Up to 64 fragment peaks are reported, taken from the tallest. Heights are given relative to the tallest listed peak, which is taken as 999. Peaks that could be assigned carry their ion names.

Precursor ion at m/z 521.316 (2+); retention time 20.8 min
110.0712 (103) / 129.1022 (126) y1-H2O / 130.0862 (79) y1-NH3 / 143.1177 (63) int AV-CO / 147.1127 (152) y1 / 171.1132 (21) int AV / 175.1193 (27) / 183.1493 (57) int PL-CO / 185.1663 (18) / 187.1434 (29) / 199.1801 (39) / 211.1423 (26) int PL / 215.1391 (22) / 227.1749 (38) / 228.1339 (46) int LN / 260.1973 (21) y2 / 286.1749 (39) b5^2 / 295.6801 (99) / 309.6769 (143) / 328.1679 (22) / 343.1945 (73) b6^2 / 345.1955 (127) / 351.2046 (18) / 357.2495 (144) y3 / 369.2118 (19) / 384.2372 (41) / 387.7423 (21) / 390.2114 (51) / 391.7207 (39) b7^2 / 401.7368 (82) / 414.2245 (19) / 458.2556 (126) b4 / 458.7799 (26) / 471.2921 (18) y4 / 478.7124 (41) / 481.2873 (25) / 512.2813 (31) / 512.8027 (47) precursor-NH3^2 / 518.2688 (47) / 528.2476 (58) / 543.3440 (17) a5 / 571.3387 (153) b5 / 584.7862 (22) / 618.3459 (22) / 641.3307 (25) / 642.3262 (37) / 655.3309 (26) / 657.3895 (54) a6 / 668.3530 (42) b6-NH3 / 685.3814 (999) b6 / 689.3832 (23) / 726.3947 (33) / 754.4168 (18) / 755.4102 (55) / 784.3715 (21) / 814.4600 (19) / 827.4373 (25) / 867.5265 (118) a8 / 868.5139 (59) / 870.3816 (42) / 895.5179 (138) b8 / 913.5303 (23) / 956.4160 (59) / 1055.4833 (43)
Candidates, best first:
- RMAVLNPLK - 99%
Modifications: none
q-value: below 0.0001
Source protein: Glutamine--tRNA ligase (glnS, B2UNE7)
Taxon: Akkermansia muciniphila
Measured neutral mass: 1040.617 Da
Order not fixed by the main ion series: R1-V4
Likely interfering peptide: NRLPHALLIVGDEHQGASR, 4+, precursor 521.54. Ions: 175.1193 is y1, 384.2372 is b3, 390.2114 is y4, 481.2873 is b4, 518.2688 is y5, 618.3459 is b5, 655.3309 is y6, 689.3832 is b6, 784.3715 is y7, 956.4160 is y9, 1055.4833 is y10

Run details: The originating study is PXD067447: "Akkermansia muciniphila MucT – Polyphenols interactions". Species: Akkermansia muciniphila ATCC BAA-835. Experimental condition: strain: MucT (ATCC BAA-835); material: cells; medium: basal medium; treatment: vehicle control; time: 12 h. Digestion of the proteins employed trypsin. Fragmentation was carried out by HCD, with Orbitrap Exploris 480 as the instrument.